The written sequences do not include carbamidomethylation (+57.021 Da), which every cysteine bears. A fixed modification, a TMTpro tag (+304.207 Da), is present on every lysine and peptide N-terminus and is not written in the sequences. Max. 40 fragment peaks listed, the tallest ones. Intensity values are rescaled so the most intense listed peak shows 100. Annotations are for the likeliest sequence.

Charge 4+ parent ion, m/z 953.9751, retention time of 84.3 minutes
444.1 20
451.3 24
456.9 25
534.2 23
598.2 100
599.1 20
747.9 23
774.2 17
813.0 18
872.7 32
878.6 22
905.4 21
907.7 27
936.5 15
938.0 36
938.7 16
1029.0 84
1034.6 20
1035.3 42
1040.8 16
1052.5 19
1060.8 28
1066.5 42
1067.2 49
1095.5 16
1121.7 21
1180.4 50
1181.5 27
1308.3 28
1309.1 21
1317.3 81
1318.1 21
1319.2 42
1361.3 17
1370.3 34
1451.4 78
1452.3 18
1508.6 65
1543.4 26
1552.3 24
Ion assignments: 451.3 -> y(1), 598.2 -> y(2), 456.9 -> y(5)^2, 936.5 -> y(14)^2, 1066.5 -> y(16)^2, 1317.3 -> y(21)^2, 878.6 -> y(21)^3, 905.4 -> b(5), 1052.5 -> b(6), 1180.4 -> b(7), 813.0 -> b(11)^2, 1319.2 -> b(21)^2, 1451.4 -> b(23)^2, 1508.6 -> b(24)^2, 774.2 -> b(4)-18, 534.2 -> a(2), 1543.4 -> y(10) or b(25)-17^2, 599.1 -> y(2) M+1, 1181.5 -> b(7) M+1
Proposed peptide: CPETLFQPSFIGMESAGIHETTYNSIM[Oxidation]K
Estimated confidence: 90%
Alternatives: none
Elemental formula: C156[13C]14H264N36[15N]4O52S3 | Theoretical neutral mass: 3811.8757 Da | Share of listed intensity explained: 55% | Cleavages seen: 11 of 27 | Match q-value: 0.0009 | Precursor neutral mass: 3811.871 Da | Stretches of unproven order: C1-L5, P8-I11, M13-E14, S15-T21, T22-Y23, S25-I26

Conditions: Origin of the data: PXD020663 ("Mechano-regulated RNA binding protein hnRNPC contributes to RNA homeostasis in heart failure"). Derived from Homo sapiens. Proteolytic enzyme: trypsin. The instrument was Orbitrap Fusion Lumos, and the fragmentation method was CID. Expect fragment mass errors of up to 0.5 m/z.